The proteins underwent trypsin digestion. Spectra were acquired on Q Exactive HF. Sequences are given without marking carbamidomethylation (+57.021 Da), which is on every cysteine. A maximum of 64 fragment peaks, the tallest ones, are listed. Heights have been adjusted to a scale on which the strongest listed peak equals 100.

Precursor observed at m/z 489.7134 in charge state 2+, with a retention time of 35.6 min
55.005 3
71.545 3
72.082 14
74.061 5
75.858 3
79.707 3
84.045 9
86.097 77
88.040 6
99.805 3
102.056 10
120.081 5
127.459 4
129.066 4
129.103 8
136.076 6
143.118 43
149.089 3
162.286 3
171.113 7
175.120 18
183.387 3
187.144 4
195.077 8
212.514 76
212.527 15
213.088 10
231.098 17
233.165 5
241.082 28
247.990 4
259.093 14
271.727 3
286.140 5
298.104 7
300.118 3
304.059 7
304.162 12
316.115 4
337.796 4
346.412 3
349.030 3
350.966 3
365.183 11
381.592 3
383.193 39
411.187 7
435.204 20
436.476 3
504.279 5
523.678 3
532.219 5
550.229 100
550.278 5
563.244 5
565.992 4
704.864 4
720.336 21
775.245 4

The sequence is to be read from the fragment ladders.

Precursor (2+) at m/z 489.7134: neutral mass 977.412 Da.

y ladder from the C-terminus, baseline water + proton = 19.018:
y1 175.120: +156.102 = R
y2 304.162: +129.042 = E
y3 435.204: +131.042 = M
y4 550.229: +115.025 = D
y6 720.336: +170.107 = a gap that fits A + V, or G + L/I (order open)
Intact peptide (MH+) less the final y ion: 258.08 = maybe E + E

b fragments, read from the N-terminus, starting with one proton (1.007):
b2 259.093: +258.086 = maybe E + E
b3 316.115: +57.022 = G

Between the cleavages of b 316.115 and y 550.229, by the precursor mass: 113.08 = L/I

Combined: <gap 258.086>GLDMER. These steps give only the mass of each gap. Any L could be I.

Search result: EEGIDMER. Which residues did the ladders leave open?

258.086 Da is EE, whose residues add up to 258.085.
Total: 977.412 Da calculated, 977.412 Da from the precursor.

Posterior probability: 99%
Ion assignments: y1 (175.120) | y2 (304.162) | y3 (435.204) | y4 (550.229) | y6 (720.336) | b2 (259.093) | b3 (316.115) | y4-H2O (532.219) | b2-H2O (241.082) | b3-H2O (298.104) | b4-H2O (411.187) | a1 (102.056) | a2 (231.098) | int(GI-CO) (143.118) | int(GI) (171.113) | int(GID) (286.140) | E-H2O immonium (84.045) | L/I immonium (86.097) | D immonium (88.040)